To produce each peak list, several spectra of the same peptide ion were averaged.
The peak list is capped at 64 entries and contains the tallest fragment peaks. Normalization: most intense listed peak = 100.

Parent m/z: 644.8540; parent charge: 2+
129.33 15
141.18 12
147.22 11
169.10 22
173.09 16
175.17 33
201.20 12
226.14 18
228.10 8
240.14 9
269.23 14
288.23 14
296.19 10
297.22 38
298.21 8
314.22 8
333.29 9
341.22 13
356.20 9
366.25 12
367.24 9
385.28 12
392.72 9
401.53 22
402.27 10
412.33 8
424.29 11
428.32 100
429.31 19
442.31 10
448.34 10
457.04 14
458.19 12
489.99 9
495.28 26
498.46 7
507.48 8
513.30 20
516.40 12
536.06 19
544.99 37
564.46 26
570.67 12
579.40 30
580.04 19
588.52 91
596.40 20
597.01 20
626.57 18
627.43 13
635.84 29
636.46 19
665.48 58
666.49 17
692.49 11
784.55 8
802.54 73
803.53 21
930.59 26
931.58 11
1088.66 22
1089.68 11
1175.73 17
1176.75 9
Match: ISGTQHTYILR
Chance of being right: 99%
Not ruled out: none
Elemental formula: C57H93N17O17 | Matched intensity: 46% | Residues the ladder does not order: Y8-I9
Peak assignments: 175.17 -> y1 | 201.20 -> b2 | 240.14 -> b3-H2O | 288.23 -> y2 | 333.29 -> y5^2 | 341.22 -> b4-H2O | 516.40 -> y8^2 | 544.99 -> y9^2 | 564.46 -> y4 | 588.52 -> y10^2 | 596.40 -> a6 | 635.84 -> p-H2O^2 | 665.48 -> y5 | 666.49 -> y5 isotope | 784.55 -> y6-H2O | 802.54 -> y6 | 803.53 -> y6 isotope | 930.59 -> y7 | 931.58 -> y7 isotope | 1088.66 -> y9 | 1089.68 -> y9 isotope | 1175.73 -> y10 | 1176.75 -> y10 isotope

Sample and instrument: The sample originates from Zea mays. Peptide fragmentation: HCD. The fragment scans are low resolution (about ±0.5 m/z).